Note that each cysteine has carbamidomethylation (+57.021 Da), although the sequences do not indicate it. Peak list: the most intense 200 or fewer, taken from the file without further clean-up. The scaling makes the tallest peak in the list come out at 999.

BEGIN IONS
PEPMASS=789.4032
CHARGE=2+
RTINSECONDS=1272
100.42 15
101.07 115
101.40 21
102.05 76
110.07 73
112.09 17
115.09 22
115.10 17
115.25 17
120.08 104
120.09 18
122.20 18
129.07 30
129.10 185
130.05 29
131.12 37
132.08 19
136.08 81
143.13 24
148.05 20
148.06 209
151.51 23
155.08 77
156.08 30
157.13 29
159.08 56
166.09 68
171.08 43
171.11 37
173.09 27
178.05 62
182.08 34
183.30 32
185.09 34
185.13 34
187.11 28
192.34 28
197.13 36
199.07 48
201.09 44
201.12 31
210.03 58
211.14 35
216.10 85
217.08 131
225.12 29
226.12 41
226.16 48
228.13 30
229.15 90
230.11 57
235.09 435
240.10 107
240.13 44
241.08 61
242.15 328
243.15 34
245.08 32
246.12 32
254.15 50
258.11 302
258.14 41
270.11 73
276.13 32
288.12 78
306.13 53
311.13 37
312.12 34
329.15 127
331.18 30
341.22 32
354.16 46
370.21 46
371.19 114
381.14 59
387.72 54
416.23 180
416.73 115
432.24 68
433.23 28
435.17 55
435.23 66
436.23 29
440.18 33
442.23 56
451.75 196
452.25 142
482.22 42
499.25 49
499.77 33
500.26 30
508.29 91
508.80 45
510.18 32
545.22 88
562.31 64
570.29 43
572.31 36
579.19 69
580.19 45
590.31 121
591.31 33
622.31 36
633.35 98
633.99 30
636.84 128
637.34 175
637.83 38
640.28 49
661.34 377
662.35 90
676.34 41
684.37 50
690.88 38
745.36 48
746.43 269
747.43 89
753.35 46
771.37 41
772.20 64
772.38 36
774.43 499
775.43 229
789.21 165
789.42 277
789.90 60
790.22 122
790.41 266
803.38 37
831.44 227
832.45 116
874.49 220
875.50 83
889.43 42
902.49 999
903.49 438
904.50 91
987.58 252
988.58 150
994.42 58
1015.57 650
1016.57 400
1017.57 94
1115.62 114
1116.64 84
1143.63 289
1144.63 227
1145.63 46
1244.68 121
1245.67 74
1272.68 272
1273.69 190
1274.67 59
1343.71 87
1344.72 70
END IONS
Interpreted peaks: y_1 (148.06); y_2 (235.09); y_3 (306.13); y_4 (435.17); b_3 (432.24); b_5 (590.31); b_6 (661.34); b_7 (774.43); b_7 2+ (387.72); b_8 (831.44); b_8 2+ (416.23); b_9 (902.49); b_9 2+ (451.75); b_10 (1015.57); b_10 2+ (508.29); b_11 (1143.63); b_12 (1272.68); b_12 2+ (636.84); b_13 (1343.71); y_1-H2O (130.05); y_2-H2O (217.08); y_3-H2O (288.12); y_5-H2O (545.22); b_10-NH3 2+ (499.77); a_5 (562.31); a_6 (633.35); a_7 (746.43); a_9 (874.49); a_12 (1244.68); internal GA (129.07); internal AI-CO (157.13); internal SA (159.08); internal IG (171.11); internal EA-CO (173.09); internal AI (185.13); internal EA (201.09); internal QS (216.10); internal SAA (230.11); internal QE-H2O (240.10); internal LQ (242.15); internal QE (258.11); internal FQ (276.13); internal QEA-H2O (311.13); internal QEA (329.15); internal GALQ (370.21); internal LQE (371.19); internal ALQE (442.23); imm(Q) (101.07); imm(E) (102.05); imm(R-NH3) (112.09); imm(F) (120.08); internal LQ isotope (243.15); b_8 2+ isotope (416.73); b_9 2+ isotope (452.25); b_12 2+ isotope (637.34); b_6 isotope (662.35); a_7 isotope (747.43); b_7 isotope (775.43); b_8 isotope (832.45); a_9 isotope (875.50); b_9 isotope (903.49); b_9 2nd isotope (904.50); b_10 isotope (1016.57); b_11 isotope (1144.63); b_11 2nd isotope (1145.63); a_12 isotope (1245.67); b_12 isotope (1273.69); b_13 isotope (1344.72)
Suggested sequence: RFQSAAIGALQEASE
Confidence in the match: 0.99
Mods: none; Formula: C67H108N20O24; Calculated monoisotopic mass: 1576.7845 Da; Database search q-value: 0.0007; Measured neutral mass: 1576.792 Da; Termini: one end was not made by the enzyme; Residues the ladder does not order: R1-Q3, S4-A5

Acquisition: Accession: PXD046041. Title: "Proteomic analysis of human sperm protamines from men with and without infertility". The sample is from Homo sapiens. Sample details: material: sperm; extract: acid-extracted protamines, gel bands of protamine 1 and 2. Enzyme used for proteolysis: chymotrypsin. MS used: Orbitrap Fusion Lumos.